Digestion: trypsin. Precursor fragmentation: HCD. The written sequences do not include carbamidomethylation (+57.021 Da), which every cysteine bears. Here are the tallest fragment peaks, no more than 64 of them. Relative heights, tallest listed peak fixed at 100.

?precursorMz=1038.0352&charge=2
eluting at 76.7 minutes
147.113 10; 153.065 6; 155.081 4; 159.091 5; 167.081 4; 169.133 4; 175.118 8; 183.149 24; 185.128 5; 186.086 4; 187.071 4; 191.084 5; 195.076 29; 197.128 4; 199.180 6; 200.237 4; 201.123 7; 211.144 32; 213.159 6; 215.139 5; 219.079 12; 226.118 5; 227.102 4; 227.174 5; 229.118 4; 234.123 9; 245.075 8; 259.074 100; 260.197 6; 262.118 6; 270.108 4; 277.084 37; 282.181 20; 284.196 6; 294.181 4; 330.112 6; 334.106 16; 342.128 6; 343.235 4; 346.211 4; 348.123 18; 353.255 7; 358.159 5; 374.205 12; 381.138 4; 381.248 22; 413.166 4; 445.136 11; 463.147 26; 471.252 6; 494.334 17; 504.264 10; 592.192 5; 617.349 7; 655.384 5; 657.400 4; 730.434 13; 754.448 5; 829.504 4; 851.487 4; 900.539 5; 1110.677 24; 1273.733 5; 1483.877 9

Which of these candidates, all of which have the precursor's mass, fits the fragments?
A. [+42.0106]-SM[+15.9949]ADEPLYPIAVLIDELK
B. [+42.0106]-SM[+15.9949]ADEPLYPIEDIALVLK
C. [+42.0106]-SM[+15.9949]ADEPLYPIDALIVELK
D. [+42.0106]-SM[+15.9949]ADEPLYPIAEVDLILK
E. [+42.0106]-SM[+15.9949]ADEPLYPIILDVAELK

It is A, [+42.0106]-SM[+15.9949]ADEPLYPIAVLIDELK.

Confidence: 99%
Interpreted peaks: b2-H2O at 259.074; b2 at 277.084; internal PL at 211.144; b4 at 463.147; y10 at 1110.677; internal PL-CO at 183.149; internal PIAV at 381.248; internal PIA at 282.181; b3 at 348.123; internal PIAVL at 494.334; internal M[+15.9949]AD at 334.106; y6 at 730.434; internal M[+15.9949]A at 219.079; internal PLY at 374.205; b4-H2O at 445.136; y4 at 504.264; y1 at 147.113; y13 at 1483.877; internal DE at 245.075; y5 at 617.349; internal ID-CO at 201.123; internal IAV at 284.196; internal DEP at 342.128; y2 at 260.197; internal LI-CO at 199.180; internal VL at 213.159; b3-H2O at 330.112; internal IA at 185.128; b5 at 592.192; internal M[+15.9949]A-CO at 191.084; y11 at 1273.733; y8 at 900.539; internal LI at 227.174; internal IDE at 358.159; internal PLYPIA at 655.384; y7 at 829.504; internal AD at 187.071; internal ADEP at 413.166; internal EP at 227.102; internal ID at 229.118